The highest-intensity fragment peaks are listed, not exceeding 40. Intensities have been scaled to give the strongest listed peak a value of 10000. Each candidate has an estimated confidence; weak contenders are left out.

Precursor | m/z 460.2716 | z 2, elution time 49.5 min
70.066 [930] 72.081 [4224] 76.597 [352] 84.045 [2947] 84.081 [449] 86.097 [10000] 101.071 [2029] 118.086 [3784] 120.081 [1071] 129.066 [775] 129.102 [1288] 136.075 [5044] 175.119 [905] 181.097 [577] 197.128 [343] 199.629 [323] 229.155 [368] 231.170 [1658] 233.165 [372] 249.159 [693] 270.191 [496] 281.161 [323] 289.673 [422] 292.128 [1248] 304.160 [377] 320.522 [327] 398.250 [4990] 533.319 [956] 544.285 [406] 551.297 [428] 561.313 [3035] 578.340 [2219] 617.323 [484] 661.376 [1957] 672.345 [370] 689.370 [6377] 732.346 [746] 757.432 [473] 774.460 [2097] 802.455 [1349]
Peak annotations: {"118.086": "y1", "231.170": "y2", "270.191": "b2", "398.250": "b3", "561.313": "b4", "281.161": "b4 2+", "689.370": "b5", "802.455": "b6", "544.285": "b4-NH3", "672.345": "b5-NH3", "533.319": "a4", "661.376": "a5", "774.460": "a6", "292.128": "int(QY)", "72.081": "immonium V", "84.045": "immonium Q-NH3", "86.097": "immonium L/I", "101.071": "immonium Q", "136.075": "immonium Y"}
Candidate peptides:
- RIQYQLV - high
PTMs: none; Molecular formula: C42H70N12O11; Share of listed intensity explained: 79%; Bond coverage: 5 of 6; Protein: SH3 domain-binding glutamic acid-rich-like protein 3 (SH3BGRL3, Q9H299); Specificity: one end was not made by the enzyme

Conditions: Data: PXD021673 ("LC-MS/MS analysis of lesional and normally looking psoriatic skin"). This one is from Homo sapiens. Sample details: material: healthy skin; clinical group: healthy volunteer. Peptides were produced with trypsin as the protease. Acquisition details: instrument Q Exactive, fragmentation HCD.